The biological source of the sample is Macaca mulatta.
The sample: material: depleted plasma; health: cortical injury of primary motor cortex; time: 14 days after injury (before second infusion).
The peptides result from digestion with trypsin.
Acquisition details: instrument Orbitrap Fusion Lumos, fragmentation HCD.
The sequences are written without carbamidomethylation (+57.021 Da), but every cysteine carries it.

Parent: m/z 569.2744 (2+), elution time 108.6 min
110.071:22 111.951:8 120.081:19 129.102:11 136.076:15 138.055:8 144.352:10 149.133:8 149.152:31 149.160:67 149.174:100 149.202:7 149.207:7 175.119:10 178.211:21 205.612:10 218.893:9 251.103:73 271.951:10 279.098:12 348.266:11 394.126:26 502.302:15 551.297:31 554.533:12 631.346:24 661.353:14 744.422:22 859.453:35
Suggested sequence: DYDLEDVLR (prob. 99%)
Chemical formula: C49H76N12O19
Theoretical neutral mass: 1136.5350 Da
Matched intensity: 36%
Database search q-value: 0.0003
Observed mass: 1136.534 Da
Identified fragments:
- 136.08: immonium Y
- 175.12: y(1)
- 251.10: a(2)
- 279.10: b(2)
- 394.13: b(3)
- 502.30: y(4)
- 631.35: y(5)
- 744.42: y(6)
- 859.45: y(7)